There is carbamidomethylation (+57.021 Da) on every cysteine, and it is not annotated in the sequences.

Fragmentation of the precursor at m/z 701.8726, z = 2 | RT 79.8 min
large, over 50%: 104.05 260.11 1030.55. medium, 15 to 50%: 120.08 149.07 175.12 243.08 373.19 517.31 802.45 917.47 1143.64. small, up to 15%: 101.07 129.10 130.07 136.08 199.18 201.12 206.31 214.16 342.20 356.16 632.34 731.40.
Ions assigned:
y1: 175.12
y5: 517.31
y6: 632.34
y7: 731.40
y8: 802.45
y9: 917.47
y10: 1030.55
y11: 1143.64
b2: 260.11
b3: 373.19
b2-NH3: 243.08
b3-NH3: 356.16
internal-SL: 201.12
internal-ILD: 342.20
immonium Q: 101.07
immonium M: 104.05
Best match: MQILDAVDAASLR
Posterior probability: 99%
Mods: none
Formula: C59H103N17O20S
Mass error: +1.5 ppm
Matched intensity: 86%
Bonds covered: 8 of 12
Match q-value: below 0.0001
From protein: Large ribosomal subunit protein bL19 (rplS, A0A4Y4B2M0)
Neutral mass: 1401.731 Da
Residues whose order the peaks leave open: M1-Q2, A9-L12

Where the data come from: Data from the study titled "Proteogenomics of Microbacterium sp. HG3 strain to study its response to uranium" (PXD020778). Sampled organism(s): Microbacterium sp. Conditions of this sample: strain: HG3. Digestion of the proteins employed trypsin. The mass spectrometer was Q Exactive HF.